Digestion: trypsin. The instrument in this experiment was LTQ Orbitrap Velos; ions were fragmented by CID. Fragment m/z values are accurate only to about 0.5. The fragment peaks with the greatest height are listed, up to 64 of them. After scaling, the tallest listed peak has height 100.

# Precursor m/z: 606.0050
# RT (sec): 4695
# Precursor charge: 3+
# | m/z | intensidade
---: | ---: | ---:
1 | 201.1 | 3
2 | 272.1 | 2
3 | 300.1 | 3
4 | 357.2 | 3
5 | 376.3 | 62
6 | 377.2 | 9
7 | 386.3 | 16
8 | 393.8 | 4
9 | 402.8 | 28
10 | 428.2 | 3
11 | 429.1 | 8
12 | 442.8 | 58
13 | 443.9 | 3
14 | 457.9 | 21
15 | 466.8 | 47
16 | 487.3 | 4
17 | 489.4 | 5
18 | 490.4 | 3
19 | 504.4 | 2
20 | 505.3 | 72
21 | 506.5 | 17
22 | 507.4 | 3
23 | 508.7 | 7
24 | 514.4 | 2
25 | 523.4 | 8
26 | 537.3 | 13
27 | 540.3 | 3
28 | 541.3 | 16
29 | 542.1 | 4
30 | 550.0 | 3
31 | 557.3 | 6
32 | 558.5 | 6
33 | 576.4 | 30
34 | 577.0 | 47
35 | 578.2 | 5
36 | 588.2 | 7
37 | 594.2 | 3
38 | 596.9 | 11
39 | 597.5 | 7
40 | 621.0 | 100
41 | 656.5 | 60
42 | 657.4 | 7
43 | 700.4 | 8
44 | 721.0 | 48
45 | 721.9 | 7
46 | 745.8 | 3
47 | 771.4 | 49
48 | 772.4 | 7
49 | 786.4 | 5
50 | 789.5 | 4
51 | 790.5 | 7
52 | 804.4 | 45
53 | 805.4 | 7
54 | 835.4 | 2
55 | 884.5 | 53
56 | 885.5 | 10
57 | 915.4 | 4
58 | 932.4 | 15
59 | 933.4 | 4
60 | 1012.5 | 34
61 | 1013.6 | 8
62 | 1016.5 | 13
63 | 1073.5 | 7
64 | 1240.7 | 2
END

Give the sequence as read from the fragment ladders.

The precursor m/z of 606.0050 at charge 3+ translates to a neutral mass of 1814.993 Da.

y ladder, starting at 19.018 for water plus a proton, read from the C-terminus:
y1 376.3: +357.3 = K(+229.16)
y2 505.3: +129.0 = E
y3 576.4: +71.1 = A
y4 804.4: +228.0 = C(+125.05)
y5 932.4: +128.0 = Q
The gap from the last y ion to the whole peptide (MH+) is 883.6, which corresponds to a gap, left open

b series, read from the N-terminus, beginning at a proton (1.007):
b ion 700.4: +699.4 = a gap, perhaps K(+229.16) + L/I, after taking off the terminal +229.16
b ion 771.4: +71.0 = A
b ion 884.5: +113.1 = L/I
b ion 1012.5: +128.0 = Q
b ion 1240.7: +228.2 = C(+125.05)
Difference between MH+ less water and the last b ion: 557.3 = a gap, left open

That gives [gap 699.4]ALQC(nem)AEK(tmt); these steps do not settle the rest. L = Leu or Ile.

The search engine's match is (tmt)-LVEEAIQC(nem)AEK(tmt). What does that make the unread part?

- (tmt)-LVEE: calculated 699.401, observed 699.4
Total: 1814.985 Da calculated, 1814.993 Da from the precursor.

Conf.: very strong, 99%
Ion assignments:
376.3 y1
377.2 y1 iso1
386.3 b5(2+)
402.8 y4(2+)
442.8 b6(2+)
457.9 y5-H2O(2+)
466.8 y5(2+)
487.3 y2-H2O
505.3 y2
506.5 y2 iso1
523.4 y6(2+)
576.4 y3
621.0 b8(2+)
656.5 b9(2+)
700.4 b4
721.0 b10(2+)
771.4 b5
772.4 b5 iso1
786.4 y4-H2O
804.4 y4
805.4 y4 iso1
884.5 b6
885.5 b6 iso1
915.4 y5-NH3
932.4 y5
933.4 y5 iso1
1012.5 b7
1013.6 b7 iso1
1240.7 b8